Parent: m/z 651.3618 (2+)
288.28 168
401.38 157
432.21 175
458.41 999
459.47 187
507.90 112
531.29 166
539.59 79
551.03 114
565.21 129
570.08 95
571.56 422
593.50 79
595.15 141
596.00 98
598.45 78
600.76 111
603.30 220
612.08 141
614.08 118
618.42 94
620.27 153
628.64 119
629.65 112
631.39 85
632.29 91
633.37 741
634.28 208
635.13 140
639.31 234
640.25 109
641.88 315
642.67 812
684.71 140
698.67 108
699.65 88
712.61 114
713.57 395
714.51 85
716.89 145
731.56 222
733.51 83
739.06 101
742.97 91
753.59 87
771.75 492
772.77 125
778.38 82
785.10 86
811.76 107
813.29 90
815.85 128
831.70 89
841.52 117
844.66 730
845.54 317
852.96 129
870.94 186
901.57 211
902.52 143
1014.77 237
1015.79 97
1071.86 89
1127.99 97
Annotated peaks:
458.41: y4
642.67: parent-H2O^2+
844.66: b7
771.75: y7
571.56: y5
713.57: b6-H2O
845.54: b7 M+1
1014.77: b9
731.56: b6
901.57: b8
459.47: y4 M+1
432.21: b3
288.28: y2
531.29: b4
401.38: y3
902.52: b8 M+1
684.71: y6
565.21: y10^2+
772.77: y7 M+1
1015.79: b9 M+1
618.42: b5
753.59: y7-H2O
714.51: b6-H2O M+1
Plausible peptides: {"[+42.0106]-MEEVSLLGLLR": 0.99}
Molecular formula: C57H100N14O18S | Intensity explained: 54% | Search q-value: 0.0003 | Precursor neutral mass: 1300.709 Da | Residues whose order the peaks leave open: L10-R11

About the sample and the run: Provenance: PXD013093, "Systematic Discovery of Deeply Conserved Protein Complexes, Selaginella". The sample was prepared from Selaginella moellendorffii. Conditions of this sample: run type: fraction series; material: green tissue; extract: native protein extract, size exclusion chromatography; fraction: SEC fraction 20. Digestion enzyme: trypsin. Instrument of acquisition: Orbitrap Fusion Lumos. Fragments were measured at unit resolution, so match them within 0.5 m/z.